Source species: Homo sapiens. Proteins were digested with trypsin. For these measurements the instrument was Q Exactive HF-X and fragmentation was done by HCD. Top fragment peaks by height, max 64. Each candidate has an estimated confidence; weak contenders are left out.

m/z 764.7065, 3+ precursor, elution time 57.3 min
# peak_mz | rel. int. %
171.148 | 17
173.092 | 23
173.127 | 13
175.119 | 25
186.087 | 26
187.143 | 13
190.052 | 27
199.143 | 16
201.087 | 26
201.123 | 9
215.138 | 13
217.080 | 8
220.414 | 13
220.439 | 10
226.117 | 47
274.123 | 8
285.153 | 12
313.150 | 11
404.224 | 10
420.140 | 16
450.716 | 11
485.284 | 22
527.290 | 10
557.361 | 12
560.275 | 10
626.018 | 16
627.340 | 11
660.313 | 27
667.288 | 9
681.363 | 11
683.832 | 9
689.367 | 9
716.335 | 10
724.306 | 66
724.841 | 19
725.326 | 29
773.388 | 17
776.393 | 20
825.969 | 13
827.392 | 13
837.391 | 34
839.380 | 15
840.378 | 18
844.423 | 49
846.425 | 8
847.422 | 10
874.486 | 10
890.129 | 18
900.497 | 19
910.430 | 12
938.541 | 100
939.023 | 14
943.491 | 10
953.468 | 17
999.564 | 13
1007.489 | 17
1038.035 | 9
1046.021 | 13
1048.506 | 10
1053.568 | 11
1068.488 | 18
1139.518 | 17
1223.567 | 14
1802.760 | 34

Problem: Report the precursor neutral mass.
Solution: Computed: 2291.098 Da. Method: (m/z − 1.00728) × 3.

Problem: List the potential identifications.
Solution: GQVKNPGYPQSEGLLGECM(+15.99)IR
Conf.: 99%

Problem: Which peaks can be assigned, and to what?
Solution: 175.119 -> y1 +R; 667.288 -> y5; 724.306 -> y6 +G; 837.391 -> y7 +L; 1007.489 -> y9 +GL; 1223.567 -> y11 +SE; 724.841 -> y13++ +PQ; 186.087 -> b2 +GQ; 285.153 -> b3 +V; 527.290 -> b5 +KN; 681.363 -> b7 +PG; 844.423 -> b8 +Y; 660.313 -> y6-CH4SO; 773.388 -> y7-CH4SO; 943.491 -> y9-CH4SO; 716.335 -> y13-NH3++; 827.392 -> b8-NH3; 776.393 -> b15-NH3++; 313.150 -> int PQS

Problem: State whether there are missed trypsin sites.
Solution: Yes, 1; the enzyme did not cut after K4.

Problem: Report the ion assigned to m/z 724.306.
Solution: m/z 724.306 is labelled y6, which refers to the last 6 residues (GECMIR), charge 1+.